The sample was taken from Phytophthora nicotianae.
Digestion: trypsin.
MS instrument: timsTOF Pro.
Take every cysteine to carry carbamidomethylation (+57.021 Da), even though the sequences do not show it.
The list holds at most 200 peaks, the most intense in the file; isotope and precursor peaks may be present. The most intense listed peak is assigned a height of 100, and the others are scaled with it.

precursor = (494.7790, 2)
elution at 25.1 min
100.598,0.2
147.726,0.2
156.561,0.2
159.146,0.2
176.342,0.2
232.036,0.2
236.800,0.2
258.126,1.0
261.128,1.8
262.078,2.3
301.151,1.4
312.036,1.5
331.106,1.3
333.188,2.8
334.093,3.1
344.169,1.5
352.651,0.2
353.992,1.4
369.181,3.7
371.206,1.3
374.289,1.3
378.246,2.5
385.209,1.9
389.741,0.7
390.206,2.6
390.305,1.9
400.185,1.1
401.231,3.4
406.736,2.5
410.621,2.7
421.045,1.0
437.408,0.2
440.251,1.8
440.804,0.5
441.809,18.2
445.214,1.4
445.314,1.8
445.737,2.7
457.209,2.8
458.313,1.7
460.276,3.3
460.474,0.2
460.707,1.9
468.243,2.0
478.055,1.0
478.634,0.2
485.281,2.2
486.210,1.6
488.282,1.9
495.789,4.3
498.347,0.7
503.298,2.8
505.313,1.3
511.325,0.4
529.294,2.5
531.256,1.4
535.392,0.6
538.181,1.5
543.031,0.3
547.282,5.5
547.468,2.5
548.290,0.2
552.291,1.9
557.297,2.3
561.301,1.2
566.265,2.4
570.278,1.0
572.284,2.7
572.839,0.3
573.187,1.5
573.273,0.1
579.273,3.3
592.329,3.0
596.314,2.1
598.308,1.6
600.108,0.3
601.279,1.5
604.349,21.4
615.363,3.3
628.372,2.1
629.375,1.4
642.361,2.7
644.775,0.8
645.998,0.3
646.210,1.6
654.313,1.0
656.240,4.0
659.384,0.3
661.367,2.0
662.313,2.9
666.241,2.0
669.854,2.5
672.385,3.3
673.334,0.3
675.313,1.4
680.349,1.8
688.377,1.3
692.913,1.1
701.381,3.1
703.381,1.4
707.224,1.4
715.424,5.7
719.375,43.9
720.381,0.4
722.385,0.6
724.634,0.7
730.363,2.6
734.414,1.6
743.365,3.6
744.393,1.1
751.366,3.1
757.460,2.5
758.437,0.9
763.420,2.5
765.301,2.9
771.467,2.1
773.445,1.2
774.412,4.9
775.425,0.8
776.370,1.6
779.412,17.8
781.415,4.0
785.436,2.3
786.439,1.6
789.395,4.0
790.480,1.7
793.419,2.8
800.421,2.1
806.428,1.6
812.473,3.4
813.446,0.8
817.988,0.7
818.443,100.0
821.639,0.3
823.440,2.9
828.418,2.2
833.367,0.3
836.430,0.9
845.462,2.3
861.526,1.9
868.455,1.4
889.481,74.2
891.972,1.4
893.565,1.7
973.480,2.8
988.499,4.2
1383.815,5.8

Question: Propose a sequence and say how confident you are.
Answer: VAVDTGLWK
Chance of being right: 0.99

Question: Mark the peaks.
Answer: y4+ (503.30) | y5+ (604.35) | y6+ (719.38) | y7+ (818.44) | y8+ (889.48) | b4+ (385.21) | b5-H2O+ (468.24) | y6+ iso1 (720.38)

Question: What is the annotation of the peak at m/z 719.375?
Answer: m/z 719.375 is y6+: the last 6 residues (DTGLWK), charge 1+.

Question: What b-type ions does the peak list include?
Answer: b4.

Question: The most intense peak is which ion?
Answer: m/z 818.443 is identified as y7+, representing the last 7 residues (VDTGLWK), charge 1+.